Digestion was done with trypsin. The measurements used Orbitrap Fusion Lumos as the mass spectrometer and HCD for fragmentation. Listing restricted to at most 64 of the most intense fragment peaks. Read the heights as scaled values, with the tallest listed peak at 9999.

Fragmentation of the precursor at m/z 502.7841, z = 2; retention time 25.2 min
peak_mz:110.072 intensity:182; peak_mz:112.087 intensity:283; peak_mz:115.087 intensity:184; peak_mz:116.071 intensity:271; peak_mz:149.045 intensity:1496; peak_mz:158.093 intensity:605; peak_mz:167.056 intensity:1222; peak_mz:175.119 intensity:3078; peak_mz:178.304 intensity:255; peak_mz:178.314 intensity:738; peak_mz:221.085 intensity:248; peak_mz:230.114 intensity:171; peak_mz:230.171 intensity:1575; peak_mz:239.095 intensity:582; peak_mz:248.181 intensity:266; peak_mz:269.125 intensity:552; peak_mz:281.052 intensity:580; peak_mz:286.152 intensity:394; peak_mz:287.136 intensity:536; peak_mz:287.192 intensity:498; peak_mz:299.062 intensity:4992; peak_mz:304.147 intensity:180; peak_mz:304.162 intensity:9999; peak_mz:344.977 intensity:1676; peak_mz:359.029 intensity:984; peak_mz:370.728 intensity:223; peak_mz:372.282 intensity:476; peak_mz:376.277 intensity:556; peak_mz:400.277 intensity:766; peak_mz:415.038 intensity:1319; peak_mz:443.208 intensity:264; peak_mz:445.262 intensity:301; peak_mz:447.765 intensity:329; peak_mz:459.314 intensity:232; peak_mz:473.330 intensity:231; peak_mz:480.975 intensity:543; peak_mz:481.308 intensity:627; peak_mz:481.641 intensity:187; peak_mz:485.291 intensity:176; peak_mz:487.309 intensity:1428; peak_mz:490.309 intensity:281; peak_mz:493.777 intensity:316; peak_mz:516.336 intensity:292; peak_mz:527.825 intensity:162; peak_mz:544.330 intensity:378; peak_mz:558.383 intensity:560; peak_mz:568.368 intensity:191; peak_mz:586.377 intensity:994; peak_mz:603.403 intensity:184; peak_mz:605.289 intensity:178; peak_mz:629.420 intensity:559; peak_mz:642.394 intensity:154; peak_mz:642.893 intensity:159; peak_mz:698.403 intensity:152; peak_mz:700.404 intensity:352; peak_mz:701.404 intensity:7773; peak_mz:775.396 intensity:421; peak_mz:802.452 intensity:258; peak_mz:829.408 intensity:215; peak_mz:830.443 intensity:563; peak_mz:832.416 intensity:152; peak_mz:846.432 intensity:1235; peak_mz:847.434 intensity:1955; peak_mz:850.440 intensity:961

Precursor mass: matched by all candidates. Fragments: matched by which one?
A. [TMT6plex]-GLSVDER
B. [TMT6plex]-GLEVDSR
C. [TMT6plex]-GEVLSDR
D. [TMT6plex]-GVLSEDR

Option A. Matched b and y ions by option: 9 for A, 5 for B, 3 for C and 4 for D.

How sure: 99%
Annotated peaks:
* 112.087 = imm(R-NH3)
* 158.093 = y1-NH3
* 175.119 = y1
* 230.171 = cleaved tag
* 286.152 = y2-H2O
* 287.136 = y2-NH3
* 287.192 = b1
* 304.162 = y2
* 372.282 = a2
* 400.277 = b2
* 459.314 = a3
* 487.309 = b3
* 493.777 = parent-H2O++
* 558.383 = a4
* 568.368 = b4-H2O
* 586.377 = b4
* 605.289 = y5
* 701.404 = b5
* 802.452 = a6
* 830.443 = b6